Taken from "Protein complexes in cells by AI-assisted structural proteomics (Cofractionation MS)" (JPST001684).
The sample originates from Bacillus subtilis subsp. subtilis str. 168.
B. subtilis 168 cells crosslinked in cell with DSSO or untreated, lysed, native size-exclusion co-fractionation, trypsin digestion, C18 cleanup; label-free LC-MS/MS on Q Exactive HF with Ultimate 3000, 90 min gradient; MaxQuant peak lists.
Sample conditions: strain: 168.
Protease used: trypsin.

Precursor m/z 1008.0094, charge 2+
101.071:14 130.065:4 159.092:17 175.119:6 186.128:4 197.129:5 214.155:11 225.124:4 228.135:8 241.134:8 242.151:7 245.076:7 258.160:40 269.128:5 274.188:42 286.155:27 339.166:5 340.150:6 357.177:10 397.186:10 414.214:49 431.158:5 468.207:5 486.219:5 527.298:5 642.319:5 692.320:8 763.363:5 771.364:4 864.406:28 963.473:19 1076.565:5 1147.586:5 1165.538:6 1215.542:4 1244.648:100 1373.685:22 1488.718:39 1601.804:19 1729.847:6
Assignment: WVQIDEPALVTASSEDVR
Confidence in the match: 99%
Other candidates: nothing close
Mods: none
Formula: C88H139N23O31
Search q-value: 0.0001
Precursor neutral mass: 2014.004 Da
Residues the ladder does not order: W1-V2, S13-D16
Assignments: 1244.648 y_12, 414.214 b_3, 274.188 y_2, 258.160 a_2, 1488.718 y_14, 864.406 y_8, 286.155 b_2, 1373.685 y_13, 1601.804 y_15, 963.473 y_9, 159.092 W immonium, 101.071 Q immonium, 214.155 internal QI-CO, 397.186 b_3-NH3, 357.177 internal QID, 228.135 internal VQ, 692.320 y_6, 242.151 internal QI, 245.076 internal DE, 175.119 y_1, 1729.847 y_16, 1076.565 y_10, 486.219 internal QIDE, 1147.586 y_11, 763.363 y_7, 642.319 b_5, 527.298 b_4, 771.364 b_6